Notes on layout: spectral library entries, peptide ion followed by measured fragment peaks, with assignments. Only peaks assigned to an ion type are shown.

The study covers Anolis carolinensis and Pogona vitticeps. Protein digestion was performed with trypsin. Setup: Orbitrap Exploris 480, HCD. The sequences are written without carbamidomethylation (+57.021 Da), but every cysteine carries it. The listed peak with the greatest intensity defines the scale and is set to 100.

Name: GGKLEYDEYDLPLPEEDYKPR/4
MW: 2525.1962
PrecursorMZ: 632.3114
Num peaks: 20
113.07 10 b3-H2O++
136.08 68 Imm-Y
175.12 7 y1
183.15 43 int(LP-CO)
211.14 22 int(LP)
279.10 12 int(YD)
326.17 8 int(DLP)
485.27 10 b5
517.25 100 y8++
563.33 14 y4
573.80 14 y9++
622.33 24 y10++
648.34 8 b6
678.86 7 y11++
679.36 8 y11++ isotope
763.37 8 b7
807.40 13 y6
892.41 15 b8
936.44 8 y7
1033.50 65 y8
Confidence: confident

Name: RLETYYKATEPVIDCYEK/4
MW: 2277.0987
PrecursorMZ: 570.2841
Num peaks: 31
129.10 23 y1-H2O
130.09 7 y1-NH3
133.04 7 Imm-C(cam)
136.08 31 Imm-Y
147.11 10 y1
258.15 11 y2-H2O
276.07 9 int(DC)
276.15 9 y2
389.15 7 int(IDC)
399.23 10 b3
414.19 9 y6++
430.23 16 int(KATE)
439.13 8 int(DCY)
439.22 14 y3
500.28 13 b4
504.27 18 b8-H2O++
513.28 15 b8++
554.79 11 b9-H2O++
555.29 7 b9-NH3++
563.80 8 b9++
599.25 32 y4
619.32 35 b10-H2O++
628.32 79 b10++
663.35 28 b5
676.85 24 b11++
714.28 89 y5
726.39 28 b12++
798.41 16 a6
826.41 67 b6
827.36 100 y6
954.51 10 b7
Confidence: confident

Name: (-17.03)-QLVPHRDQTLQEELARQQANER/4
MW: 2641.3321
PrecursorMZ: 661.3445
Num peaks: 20
110.07 5 Imm-H
175.12 5 y1
479.25 5 b8++
489.25 4 y4
520.77 5 b9-H2O++
529.77 8 b9++
543.30 8 y9++
580.55 48 y19++++
580.80 32 y19++++ isotope
607.82 15 y10++
672.34 28 y11++
695.69 13 y17+++
727.86 14 y12-NH3++
735.35 4 int(PHRDQT)
736.37 43 y12++
741.38 25 y18+++
773.73 100 y19+++
792.91 12 y13++
843.43 4 y14++
907.46 3 y15++
Confidence: confident

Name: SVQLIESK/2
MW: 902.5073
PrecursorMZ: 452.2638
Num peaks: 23
129.10 11 y1-H2O
130.09 4 y1-NH3
147.11 7 y1
159.11 100 a2
187.11 19 b2
199.18 2 int(LI-CO)
214.16 4 int(QL-CO)
216.13 4 y2-H2O
227.18 3 int(LI)
234.15 26 y2
242.15 7 int(QL)
243.14 4 int(IE)
315.17 6 b3
345.18 16 y3-H2O
350.21 13 y6-H2O++
355.24 3 int(QLI)
363.19 13 y3
476.27 18 y4
484.28 3 int(QLIE)
589.36 19 y5
699.40 10 y6-H2O
700.39 25 y6-NH3
717.41 23 y6
Confidence: confident